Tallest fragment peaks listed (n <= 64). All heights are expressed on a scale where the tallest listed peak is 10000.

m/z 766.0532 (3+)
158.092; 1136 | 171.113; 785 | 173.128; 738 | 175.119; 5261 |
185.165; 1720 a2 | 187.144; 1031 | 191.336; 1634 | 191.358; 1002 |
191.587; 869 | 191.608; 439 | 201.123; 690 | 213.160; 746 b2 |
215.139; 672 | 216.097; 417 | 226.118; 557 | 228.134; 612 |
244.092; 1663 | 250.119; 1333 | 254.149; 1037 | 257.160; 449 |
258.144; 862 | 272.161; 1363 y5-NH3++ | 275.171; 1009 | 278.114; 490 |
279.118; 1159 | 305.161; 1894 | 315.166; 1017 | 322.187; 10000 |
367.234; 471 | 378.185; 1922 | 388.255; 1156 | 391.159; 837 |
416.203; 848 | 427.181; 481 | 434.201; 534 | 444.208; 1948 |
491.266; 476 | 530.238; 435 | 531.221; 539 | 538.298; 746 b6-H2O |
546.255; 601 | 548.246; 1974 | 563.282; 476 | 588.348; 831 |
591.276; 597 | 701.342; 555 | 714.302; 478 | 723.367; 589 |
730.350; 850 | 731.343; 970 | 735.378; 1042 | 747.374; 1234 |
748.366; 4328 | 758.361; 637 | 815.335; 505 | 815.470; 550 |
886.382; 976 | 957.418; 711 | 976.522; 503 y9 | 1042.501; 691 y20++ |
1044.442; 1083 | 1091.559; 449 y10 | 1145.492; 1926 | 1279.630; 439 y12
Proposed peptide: VIANGTWGFASTN[+0.9840]SVTEDGIKK
Estimated probability: 55%
Neutral mass: 2295.138 Da

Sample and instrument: Taxonomy: Maribacter sp. MAR_2009_72. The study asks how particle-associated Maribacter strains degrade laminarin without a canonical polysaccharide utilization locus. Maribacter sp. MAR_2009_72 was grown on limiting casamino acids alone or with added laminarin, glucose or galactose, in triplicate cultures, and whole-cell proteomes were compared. Sample details: strain: MAR_2009_72 (DSM 29384); material: cells; medium: HaHa_100V with 0.3 g/L casamino acids; treatment: galactose; dose: 2 g/L; time: harvest at OD600 0.25. enzyme=trypsin. For these measurements the instrument was Q Exactive HF and fragmentation was done by HCD.